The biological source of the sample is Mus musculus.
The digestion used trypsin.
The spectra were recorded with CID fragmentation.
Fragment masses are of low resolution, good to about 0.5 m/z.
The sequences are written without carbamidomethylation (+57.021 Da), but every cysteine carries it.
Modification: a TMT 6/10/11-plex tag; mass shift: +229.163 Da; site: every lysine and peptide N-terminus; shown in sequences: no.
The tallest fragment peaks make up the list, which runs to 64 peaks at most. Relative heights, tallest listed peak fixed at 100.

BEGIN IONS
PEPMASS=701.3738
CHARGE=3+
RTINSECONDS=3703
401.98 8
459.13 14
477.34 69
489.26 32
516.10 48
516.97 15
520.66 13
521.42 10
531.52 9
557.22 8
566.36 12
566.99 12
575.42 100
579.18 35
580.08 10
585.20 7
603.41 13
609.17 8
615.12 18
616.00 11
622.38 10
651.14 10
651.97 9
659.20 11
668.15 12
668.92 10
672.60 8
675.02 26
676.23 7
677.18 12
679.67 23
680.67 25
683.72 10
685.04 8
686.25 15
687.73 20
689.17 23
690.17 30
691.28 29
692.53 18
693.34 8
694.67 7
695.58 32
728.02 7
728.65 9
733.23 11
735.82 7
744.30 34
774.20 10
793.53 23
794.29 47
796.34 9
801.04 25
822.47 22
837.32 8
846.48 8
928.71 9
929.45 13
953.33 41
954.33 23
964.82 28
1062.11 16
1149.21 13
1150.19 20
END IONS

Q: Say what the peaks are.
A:
459.13: y(4)
516.10: y(5) +G
615.12: y(6) +V
953.33: y(10)
477.34: y(10)(2+)
520.66: y(11)(2+) +S
585.20: y(12)(2+) +Q
579.18: b(3) +YSV
676.23: b(4) +P
687.73: b(11)(2+)
744.30: b(12)(2+) +L
794.29: b(13)(2+) +V
822.47: b(14)(2+) +G
928.71: b(16)(2+) +NV
964.82: b(17)(2+) +A
846.48: y(17)-18(2+)
695.58: p-18(3+)
516.97: y(5) 13C
580.08: b(3) 13C
954.33: y(10) 13C

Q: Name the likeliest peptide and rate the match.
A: YSVPEEQSPGALVGNVAR
Probability: 0.99

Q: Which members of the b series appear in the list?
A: b3, b4, b11, b12, b13, b14, b16 and b17.

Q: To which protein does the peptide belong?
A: Protocadherin alpha C2 (Pcdhac2, Q91Y09), residues 45 to 62.

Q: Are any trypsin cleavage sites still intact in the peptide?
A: No, none.

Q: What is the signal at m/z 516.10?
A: m/z 516.10, ion y(5), the last 5 residues (GNVAR), charge 1+.